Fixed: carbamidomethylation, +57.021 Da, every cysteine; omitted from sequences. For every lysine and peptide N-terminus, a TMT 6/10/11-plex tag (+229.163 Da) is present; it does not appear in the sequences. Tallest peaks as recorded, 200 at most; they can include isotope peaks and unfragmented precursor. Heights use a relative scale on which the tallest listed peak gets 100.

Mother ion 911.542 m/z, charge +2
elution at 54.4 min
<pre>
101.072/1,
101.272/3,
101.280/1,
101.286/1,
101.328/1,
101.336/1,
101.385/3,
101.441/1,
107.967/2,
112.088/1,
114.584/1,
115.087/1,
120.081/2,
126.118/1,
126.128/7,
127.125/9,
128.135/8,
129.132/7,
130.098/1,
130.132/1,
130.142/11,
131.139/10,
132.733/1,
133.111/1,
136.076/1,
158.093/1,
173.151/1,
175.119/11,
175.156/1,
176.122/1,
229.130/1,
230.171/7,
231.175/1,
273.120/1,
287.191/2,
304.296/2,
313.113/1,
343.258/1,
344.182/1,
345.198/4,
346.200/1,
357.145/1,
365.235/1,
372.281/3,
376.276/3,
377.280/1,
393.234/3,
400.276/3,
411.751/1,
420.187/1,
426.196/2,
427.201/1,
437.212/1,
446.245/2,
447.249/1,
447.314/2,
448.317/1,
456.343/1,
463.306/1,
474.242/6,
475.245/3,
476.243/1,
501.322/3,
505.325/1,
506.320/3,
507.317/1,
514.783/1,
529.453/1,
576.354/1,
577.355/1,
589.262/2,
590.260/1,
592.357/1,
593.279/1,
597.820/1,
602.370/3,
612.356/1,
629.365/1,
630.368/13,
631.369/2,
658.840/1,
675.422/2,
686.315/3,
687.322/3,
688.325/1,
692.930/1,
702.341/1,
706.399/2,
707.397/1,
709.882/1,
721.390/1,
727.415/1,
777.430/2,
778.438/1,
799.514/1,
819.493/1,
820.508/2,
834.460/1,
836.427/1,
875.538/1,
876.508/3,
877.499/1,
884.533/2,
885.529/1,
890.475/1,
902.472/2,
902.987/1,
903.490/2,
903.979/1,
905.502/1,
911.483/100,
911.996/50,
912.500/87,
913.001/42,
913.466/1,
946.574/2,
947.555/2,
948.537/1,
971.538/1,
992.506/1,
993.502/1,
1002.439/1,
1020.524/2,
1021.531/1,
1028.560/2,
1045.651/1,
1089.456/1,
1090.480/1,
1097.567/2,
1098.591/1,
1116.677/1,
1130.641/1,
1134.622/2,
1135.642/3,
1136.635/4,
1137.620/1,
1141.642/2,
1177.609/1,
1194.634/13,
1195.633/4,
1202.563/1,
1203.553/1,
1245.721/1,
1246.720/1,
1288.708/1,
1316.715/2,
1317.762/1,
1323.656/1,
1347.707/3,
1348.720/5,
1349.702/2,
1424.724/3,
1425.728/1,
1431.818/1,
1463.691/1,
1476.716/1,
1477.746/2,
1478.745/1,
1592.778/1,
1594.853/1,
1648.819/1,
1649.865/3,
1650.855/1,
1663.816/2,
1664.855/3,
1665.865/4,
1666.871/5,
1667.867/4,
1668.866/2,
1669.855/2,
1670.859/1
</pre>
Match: YIAEAVASIVEAK
Chance of being right: 90%
Calculated mass: 1821.0653 Da
Bond coverage: 11 of 12
Protein: UPF2, regulator of nonsense mediated mRNA decay (Upf2, A0ABK0L3P4)
Organism: Rattus norvegicus
Neutral mass: 1821.069 Da
Annotated peaks:
376.276: y(1)
447.314: y(2)
576.354: y(3)
675.422: y(4)
875.538: y(6)
946.574: y(7)
1045.651: y(8)
1116.677: y(9)
1245.721: y(10)
393.234: b(1)
506.320: b(2)
577.355: b(3)
706.399: b(4)
777.430: b(5)
876.508: b(6)
947.555: b(7)
1246.720: b(10)
365.235: a(1)
136.076: immonium Y
230.171: tag ion
126.118: reporter ion
126.128: reporter ion
127.125: reporter ion
128.135: reporter ion
129.132: reporter ion
130.132: reporter ion
130.142: reporter ion
131.139: reporter ion
231.175: tag ion isotope
377.280: y(1) isotope
448.317: y(2) isotope
707.397: b(4) isotope
778.438: b(5) isotope
Further peaks fit a co-eluting peptide: GITEPPFGIFVFDR, charge 2, m/z 912.50; its peaks: y(1) 175.119, b(2) 400.276, y(3) 437.212, b(3) 501.322, b(4) 630.368, b(5) 727.415, b(7) 971.538, b(8) 1028.560, b(9) 1141.642, y(10) 1194.634, b(10) 1288.708, y(12) 1424.724

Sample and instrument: Taxonomy: Rattus norvegicus. The sample: material: adenohypophysis; multiplexed conditions: negative control and GnRH (gonadorelin) treated. Protein cleavage by trypsin. Spectra were recorded on Q Exactive HF using HCD fragmentation.